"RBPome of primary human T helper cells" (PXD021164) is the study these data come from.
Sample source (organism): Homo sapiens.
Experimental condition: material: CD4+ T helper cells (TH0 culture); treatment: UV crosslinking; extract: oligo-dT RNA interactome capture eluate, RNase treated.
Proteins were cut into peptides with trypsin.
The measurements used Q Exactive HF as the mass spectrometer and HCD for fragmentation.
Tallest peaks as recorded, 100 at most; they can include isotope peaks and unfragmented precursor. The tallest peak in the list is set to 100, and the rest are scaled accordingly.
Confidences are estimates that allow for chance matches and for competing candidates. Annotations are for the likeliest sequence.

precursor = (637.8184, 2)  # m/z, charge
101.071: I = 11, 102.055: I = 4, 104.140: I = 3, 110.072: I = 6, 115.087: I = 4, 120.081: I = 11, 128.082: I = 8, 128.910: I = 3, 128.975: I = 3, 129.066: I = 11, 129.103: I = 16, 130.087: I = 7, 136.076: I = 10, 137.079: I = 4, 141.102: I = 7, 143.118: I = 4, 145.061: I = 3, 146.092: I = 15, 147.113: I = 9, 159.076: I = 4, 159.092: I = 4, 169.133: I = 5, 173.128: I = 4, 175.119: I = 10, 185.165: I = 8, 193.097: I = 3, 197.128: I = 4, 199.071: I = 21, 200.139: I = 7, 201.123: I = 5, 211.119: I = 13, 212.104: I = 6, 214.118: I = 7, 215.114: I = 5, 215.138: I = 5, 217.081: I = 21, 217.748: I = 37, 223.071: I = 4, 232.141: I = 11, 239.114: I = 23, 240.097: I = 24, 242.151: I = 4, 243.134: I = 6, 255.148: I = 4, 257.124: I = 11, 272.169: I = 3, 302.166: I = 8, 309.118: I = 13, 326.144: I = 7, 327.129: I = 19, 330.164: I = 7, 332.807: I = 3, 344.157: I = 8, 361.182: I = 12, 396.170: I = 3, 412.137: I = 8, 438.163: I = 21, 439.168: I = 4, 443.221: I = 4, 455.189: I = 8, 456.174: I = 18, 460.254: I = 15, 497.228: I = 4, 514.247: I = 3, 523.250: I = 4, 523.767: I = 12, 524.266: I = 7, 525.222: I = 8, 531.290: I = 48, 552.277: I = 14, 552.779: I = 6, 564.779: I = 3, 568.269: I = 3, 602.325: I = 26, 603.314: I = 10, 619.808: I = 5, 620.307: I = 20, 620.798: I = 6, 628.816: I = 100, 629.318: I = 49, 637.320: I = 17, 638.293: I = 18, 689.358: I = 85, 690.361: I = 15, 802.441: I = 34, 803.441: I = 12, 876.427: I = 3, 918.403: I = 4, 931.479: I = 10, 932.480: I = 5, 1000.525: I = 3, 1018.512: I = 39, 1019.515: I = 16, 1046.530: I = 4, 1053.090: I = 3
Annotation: 175.119 y(1), 361.182 y(2), 460.254 y(3), 531.290 y(4), 602.325 y(5), 689.358 y(6), 802.441 y(7), 931.479 y(8), 1018.512 y(9), 257.124 b(2), 344.157 b(3), 443.221 y(3)-NH3, 564.779 y(10)-H2O^2, 239.114 b(2)-H2O, 240.097 b(2)-NH3, 326.144 b(3)-H2O, 327.129 b(3)-NH3, 455.189 b(4)-H2O, 456.174 b(4)-NH3, 568.269 b(5)-H2O, 101.071 a(1), 628.816 p-H2O^2, 159.076 internal SA, 173.128 internal IS-CO, 199.071 internal SE-H2O, 201.123 internal IS, 215.138 internal EI-CO, 217.081 internal SE, 242.151 internal AAV, 243.134 internal EI, 330.164 internal SEI, 102.055 imm. E, 629.318 p-H2O^2 iso1, 690.361 y(6) iso1, 803.441 y(7) iso1, 932.480 y(8) iso1, 1019.515 y(9) iso1
Likeliest peptide: QQSEISAAVE(cam)R (confidence 65%)
Measured neutral mass: 1273.622 Da